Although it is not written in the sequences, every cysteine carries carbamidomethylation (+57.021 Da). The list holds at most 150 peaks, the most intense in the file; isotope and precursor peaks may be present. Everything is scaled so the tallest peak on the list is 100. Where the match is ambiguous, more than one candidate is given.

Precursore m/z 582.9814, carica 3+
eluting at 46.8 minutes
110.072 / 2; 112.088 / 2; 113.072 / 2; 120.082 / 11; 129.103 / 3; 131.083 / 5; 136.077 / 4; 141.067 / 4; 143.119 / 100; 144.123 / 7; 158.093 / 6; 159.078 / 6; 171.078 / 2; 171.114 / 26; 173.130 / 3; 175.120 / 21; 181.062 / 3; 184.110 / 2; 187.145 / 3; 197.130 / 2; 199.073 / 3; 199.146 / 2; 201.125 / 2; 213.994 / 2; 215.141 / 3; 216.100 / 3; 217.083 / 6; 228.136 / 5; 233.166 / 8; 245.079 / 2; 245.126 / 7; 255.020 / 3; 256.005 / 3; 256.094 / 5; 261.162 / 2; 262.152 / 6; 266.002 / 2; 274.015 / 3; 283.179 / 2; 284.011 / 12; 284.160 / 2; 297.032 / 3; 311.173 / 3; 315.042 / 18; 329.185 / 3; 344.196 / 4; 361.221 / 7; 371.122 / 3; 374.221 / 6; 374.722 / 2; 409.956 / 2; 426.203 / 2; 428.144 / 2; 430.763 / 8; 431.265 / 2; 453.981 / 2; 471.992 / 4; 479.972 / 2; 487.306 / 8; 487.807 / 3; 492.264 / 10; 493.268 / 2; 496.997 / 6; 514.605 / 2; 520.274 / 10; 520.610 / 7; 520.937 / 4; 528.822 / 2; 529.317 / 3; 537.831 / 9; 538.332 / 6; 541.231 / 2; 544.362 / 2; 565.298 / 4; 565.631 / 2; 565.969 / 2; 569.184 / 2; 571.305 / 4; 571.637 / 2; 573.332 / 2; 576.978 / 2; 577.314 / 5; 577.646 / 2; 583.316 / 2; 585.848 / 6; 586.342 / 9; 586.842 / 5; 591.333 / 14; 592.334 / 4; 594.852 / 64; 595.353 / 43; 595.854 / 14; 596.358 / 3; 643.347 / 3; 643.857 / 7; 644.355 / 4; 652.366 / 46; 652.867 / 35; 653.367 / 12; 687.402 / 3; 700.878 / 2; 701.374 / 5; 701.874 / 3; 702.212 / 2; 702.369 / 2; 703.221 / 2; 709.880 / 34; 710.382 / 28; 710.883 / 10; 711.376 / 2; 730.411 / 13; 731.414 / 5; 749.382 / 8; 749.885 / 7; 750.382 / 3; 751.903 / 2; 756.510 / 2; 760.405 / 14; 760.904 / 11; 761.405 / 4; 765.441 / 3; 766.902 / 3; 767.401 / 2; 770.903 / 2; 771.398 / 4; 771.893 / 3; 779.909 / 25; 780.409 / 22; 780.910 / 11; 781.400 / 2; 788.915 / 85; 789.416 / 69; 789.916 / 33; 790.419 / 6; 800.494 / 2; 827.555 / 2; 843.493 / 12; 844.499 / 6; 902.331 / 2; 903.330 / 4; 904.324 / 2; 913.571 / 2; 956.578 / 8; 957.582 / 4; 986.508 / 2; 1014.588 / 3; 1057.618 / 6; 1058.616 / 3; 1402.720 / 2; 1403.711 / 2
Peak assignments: 175.12 = y(1) +R, 262.15 = y(2) +S, 361.22 = y(3) +V, 492.26 = y(4) +M, 591.33 = y(5) +V, 374.22 = y(6)++ +R, 430.76 = y(7)++ +I, 487.31 = y(8)++ +L, 537.83 = y(9)++ +T, 594.85 = y(10)++ +N, 652.37 = y(11)++ +D, 709.88 = y(12)++ +D, 760.41 = y(13)++ +T, 788.92 = y(14)++ +G, 171.11 = b(2) +GL, 228.14 = b(3) +G, 329.19 = b(4) +T, 158.09 = y(1)-NH3, 245.13 = y(2)-NH3, 344.20 = y(3)-NH3, 730.41 = y(6)-NH3, 843.49 = y(7)-NH3, 956.58 = y(8)-NH3, 1057.62 = y(9)-NH3, 528.82 = y(9)-H2O++, 529.32 = y(9)-NH3++, 585.85 = y(10)-H2O++, 586.34 = y(10)-NH3++, 643.86 = y(11)-NH3++, 700.88 = y(12)-H2O++, 779.91 = y(14)-H2O++, 311.17 = b(4)-H2O, 426.20 = b(5)-H2O, 541.23 = b(6)-H2O, 143.12 = a(2), 576.98 = precursor-H2O+++, 131.08 = int(GT-CO), 141.07 = int(GT-H2O), 159.08 = int(GT), 187.15 = int(TL-CO), 197.13 = int(TL-H2O), 199.07 = int(TD-H2O), 215.14 = int(TL), 216.10 = int(NT), 217.08 = int(TD), 112.09 = R-NH3 immonium, 144.12 = a(2) isotope, 374.72 = y(6)++ isotope, 431.27 = y(7)++ isotope, 487.81 = y(8)++ isotope, 493.27 = y(4) isotope, 538.33 = y(9)++ isotope, 586.84 = y(10)-NH3++ isotope, 592.33 = y(5) isotope, 595.35 = y(10)++ isotope, 595.85 = y(10)++ 2nd isotope, 596.36 = y(10)++ 3rd isotope, 644.36 = y(11)-NH3++ isotope, 652.87 = y(11)++ isotope, 653.37 = y(11)++ 2nd isotope, 710.38 = y(12)++ isotope, 710.88 = y(12)++ 2nd isotope, 731.41 = y(6)-NH3 isotope, 760.90 = y(13)++ isotope, 761.41 = y(13)++ 2nd isotope, 780.41 = y(14)-H2O++ isotope, 780.91 = y(14)-H2O++ 2nd isotope, 789.42 = y(14)++ isotope, 789.92 = y(14)++ 2nd isotope, 790.42 = y(14)++ 3rd isotope, 844.50 = y(7)-NH3 isotope, 957.58 = y(8)-NH3 isotope, 1058.62 = y(9)-NH3 isotope
Candidates, best first:
1. GLGTDDNTLIRVMVSR (prob. 99%)
Modified residues: none; Theoretical neutral mass: 1745.9094 Da; Precursor error: +7.4 ppm; Intensity explained: 79%; Measured neutral mass: 1745.922 Da; Stretches of unproven order: G1-L2

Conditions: The sample is from Homo sapiens. Digestion enzyme: trypsin. Fragmentation was carried out by HCD.